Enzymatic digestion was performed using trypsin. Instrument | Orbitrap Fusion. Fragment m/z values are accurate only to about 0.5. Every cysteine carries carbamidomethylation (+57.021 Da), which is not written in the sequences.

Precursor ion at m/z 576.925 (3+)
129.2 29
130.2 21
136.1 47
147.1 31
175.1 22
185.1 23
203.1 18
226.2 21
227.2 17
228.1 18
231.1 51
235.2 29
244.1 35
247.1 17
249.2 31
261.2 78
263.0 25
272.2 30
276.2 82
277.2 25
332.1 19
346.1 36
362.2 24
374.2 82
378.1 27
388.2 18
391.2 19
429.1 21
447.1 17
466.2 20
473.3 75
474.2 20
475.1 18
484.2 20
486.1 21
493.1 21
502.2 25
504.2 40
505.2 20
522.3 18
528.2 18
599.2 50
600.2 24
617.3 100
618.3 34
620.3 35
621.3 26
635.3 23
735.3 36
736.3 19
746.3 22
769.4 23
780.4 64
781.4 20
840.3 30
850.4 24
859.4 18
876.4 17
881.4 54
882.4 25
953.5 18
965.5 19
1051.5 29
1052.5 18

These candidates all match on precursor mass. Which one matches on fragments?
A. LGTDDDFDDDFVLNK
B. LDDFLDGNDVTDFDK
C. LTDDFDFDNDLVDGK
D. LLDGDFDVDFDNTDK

A, peptide LGTDDDFDDDFVLNK.

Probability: 0.99
Matched peaks:
y1: 147.1
a3: 244.1
y2: 261.2
b3: 272.2
y3: 374.2
y4: 473.3
y4 isotope: 474.2
b5-H2O: 484.2
b5: 502.2
b6-H2O: 599.2
b6-H2O isotope: 600.2
b6: 617.3
b6 isotope: 618.3
y5: 620.3
y6: 735.3
y6 isotope: 736.3
b7-H2O: 746.3
y7: 850.4
y8: 965.5